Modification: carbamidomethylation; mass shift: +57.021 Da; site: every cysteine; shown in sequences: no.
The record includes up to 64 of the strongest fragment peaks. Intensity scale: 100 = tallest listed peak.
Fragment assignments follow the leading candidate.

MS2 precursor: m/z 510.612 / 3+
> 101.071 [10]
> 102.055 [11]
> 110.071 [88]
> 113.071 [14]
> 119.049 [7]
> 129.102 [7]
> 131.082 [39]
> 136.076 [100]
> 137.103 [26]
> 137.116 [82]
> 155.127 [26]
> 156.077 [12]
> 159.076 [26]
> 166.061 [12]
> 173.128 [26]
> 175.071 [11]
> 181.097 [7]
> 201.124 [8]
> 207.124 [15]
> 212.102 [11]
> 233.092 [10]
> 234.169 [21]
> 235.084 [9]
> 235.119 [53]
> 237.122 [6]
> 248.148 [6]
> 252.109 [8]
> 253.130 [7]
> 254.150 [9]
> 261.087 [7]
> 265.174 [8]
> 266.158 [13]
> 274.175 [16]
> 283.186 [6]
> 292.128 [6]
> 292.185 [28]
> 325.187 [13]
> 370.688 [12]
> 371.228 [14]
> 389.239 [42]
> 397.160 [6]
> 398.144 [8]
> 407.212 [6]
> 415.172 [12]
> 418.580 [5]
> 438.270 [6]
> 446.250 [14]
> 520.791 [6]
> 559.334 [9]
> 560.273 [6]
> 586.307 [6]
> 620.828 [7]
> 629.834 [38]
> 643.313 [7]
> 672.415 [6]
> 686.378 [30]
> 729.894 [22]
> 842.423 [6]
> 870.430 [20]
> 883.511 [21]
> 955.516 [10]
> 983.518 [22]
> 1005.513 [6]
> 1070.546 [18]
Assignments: y(1) +K(+8) (155.127), y(2) +H (292.185), y(3) +P (389.239), y(8) (1005.513), y(10) 2+ +SR(+10) (629.834), y(11) 2+ +L (686.378), y(12) 2+ +S (729.894), b(2) +AS (159.076), y(1)-H2O (137.116), y(2)-H2O (274.175), y(3)-H2O (371.228), y(10)-H2O 2+ (620.828), b(3)-H2O (254.150), a(2) (131.082), int. SL-CO (173.128), int. SL (201.124), int. PH-CO (207.124), int. PH (235.119), int. PLN (325.187), imm E (102.055), imm H (110.071), imm Y (136.076)
Assignment: ASLSR(+10)PLNYEPHK(+8)
ID confidence: 0.99
PTMs: a heavy SILAC label on R5 and a heavy SILAC label on K13; Monoisotopic mass: 1528.8117 Da; Protein: Nucleolar and spindle-associated protein 1 (NUSAP1, Q9BXS6); Position in protein: 362-374; Taxon: Homo sapiens; Precursor neutral mass: 1528.814 Da

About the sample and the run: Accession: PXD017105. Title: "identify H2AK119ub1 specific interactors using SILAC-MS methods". Sample source (organism): Homo sapiens. Experimental condition: strain: HEK293T; material: nuclear extract pull-down; extract: mononucleosome pull-down, in-gel digest; bait: H2AK119ub1 mononucleosome and unmodified H2A mononucleosome mixed. The protease here was trypsin. MS instrument: Q Exactive | fragmentation: HCD.